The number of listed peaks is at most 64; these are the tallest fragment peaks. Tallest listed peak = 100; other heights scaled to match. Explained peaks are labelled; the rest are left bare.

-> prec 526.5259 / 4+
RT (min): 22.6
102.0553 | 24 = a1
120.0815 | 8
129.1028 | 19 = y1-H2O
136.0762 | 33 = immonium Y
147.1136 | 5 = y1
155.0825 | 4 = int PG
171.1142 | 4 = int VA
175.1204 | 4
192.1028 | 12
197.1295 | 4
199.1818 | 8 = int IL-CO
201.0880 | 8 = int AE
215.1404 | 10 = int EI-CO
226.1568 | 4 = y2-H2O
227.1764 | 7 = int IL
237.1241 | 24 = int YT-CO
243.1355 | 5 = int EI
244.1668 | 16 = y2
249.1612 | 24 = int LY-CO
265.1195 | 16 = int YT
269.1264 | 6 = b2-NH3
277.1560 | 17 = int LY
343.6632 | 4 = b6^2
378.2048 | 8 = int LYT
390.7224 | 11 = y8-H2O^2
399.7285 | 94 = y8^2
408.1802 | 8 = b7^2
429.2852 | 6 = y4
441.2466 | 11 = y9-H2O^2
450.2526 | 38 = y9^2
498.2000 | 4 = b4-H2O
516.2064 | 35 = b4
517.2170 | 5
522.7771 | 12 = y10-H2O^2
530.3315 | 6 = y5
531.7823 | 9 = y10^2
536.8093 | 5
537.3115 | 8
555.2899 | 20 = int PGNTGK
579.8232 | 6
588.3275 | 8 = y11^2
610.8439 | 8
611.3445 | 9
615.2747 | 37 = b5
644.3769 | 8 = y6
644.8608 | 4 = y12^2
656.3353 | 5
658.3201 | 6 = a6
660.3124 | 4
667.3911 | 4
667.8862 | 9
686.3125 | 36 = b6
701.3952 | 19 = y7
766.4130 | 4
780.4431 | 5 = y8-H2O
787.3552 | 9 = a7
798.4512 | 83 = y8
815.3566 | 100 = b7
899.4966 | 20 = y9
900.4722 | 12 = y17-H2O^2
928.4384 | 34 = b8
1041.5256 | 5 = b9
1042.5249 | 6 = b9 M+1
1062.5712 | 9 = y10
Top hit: ERDDVAEILYTPGNTGKPK (prob. 0.98)
Elemental formula: C91H147N25O32
Calculated mass: 2102.0644 Da
Precursor mass error: +4.8 ppm
Bonds covered: 14 of 18
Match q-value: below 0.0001
Protein: Long-chain acyl-CoA synthetase (SAMN02745219_00613, A0A1M6CA25)
Protein positions: 157-175

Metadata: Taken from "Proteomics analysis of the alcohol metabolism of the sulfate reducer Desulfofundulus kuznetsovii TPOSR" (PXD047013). Source organism: Desulfofundulus sp. TPOSR. The proteins were cleaved with trypsin. Fragmentation was carried out by HCD, with Orbitrap Exploris 480 as the instrument.